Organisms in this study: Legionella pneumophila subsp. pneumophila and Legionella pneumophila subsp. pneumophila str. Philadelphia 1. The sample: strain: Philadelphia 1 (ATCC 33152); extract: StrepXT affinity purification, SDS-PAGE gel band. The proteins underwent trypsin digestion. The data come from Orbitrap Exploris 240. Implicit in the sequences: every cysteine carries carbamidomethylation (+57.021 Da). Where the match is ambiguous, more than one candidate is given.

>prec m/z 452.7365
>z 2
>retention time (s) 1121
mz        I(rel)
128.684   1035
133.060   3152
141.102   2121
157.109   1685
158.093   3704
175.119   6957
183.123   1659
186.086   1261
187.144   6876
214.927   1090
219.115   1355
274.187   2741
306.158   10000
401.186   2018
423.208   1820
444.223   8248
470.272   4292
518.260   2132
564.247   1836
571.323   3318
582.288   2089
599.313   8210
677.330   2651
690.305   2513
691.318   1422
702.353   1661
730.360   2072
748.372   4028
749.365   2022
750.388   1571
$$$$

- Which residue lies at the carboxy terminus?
  Arginine (R).

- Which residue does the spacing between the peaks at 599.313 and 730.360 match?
  The residue mass of methionine (M) is 131.040, which matches the gap of 131.047.

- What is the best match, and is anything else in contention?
  RALEEMR
Conf.: confident
Next best: none found

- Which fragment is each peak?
  y1-H2O = 157.109, y1-NH3 = 158.093, y1 = 175.119, y2 = 306.158, parent-NH3^2 = 444.223, b4 = 470.272, y4 = 564.247, a5 = 571.323, b5-NH3 = 582.288, b5 = 599.313, y5 = 677.330, b6 = 730.360, y6 = 748.372

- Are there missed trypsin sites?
  1 in total, after R1.

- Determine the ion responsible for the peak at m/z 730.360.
  m/z 730.360 corresponds to b6, i.e. the first 6 residues (RALEEM), charge 1+.

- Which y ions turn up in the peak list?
  y1, y2, y4, y5 and y6.